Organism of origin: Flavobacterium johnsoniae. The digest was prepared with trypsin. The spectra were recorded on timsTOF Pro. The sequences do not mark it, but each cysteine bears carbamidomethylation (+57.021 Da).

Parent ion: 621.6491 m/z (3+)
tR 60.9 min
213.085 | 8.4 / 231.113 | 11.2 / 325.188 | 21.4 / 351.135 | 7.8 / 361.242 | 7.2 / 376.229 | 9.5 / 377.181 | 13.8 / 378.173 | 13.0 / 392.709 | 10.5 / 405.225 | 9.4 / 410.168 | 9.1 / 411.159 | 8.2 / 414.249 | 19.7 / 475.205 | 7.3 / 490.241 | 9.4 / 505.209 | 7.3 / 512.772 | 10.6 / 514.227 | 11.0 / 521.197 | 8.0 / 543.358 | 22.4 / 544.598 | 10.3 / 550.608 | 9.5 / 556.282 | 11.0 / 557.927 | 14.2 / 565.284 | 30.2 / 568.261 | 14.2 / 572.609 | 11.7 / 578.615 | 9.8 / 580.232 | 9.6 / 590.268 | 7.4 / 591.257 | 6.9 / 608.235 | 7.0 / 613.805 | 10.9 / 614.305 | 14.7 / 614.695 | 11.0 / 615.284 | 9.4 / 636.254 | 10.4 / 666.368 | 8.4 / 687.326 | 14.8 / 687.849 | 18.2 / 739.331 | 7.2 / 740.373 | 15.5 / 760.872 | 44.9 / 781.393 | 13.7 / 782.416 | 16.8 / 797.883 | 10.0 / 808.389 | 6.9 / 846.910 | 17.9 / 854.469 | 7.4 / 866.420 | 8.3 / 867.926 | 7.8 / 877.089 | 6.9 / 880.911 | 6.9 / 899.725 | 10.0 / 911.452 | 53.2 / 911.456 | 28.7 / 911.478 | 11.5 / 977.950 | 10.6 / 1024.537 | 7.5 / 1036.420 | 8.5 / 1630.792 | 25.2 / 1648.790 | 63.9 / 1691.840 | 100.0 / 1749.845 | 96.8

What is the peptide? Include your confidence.
ITQFFDSIEYSTQKR
Confidence in the match: very strong, 99%

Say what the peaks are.
1749.845 y(14) | 1648.790 y(13) | 760.872 y(12)++ | 911.456 y(7) | 1630.792 y(13)-H2O | 325.188 b(3)-H2O | 414.249 y(3)-NH3 | 782.416 y(6) | 687.326 y(11)++ | 614.305 y(10)++ iso1 | 377.181 internal-TQF | 556.282 y(9)++ | 613.805 y(10)++ | 512.772 y(8)++ | 410.168 internal-FFD | 866.420 y(14)-H2O++ | 1024.537 y(8)

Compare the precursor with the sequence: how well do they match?
Theoretical m/z 621.6476; mass error +2.4 ppm.

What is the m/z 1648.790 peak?
Peak m/z 1648.790 -> y(13): the last 13 residues (QFFDSIEYSTQKR), charge 1+.

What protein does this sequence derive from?
Uridine phosphorylase (SAMN05444388_110148, A0A1M5SV64), residues 41 to 55.

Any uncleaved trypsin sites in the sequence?
Yes, 1: after K14.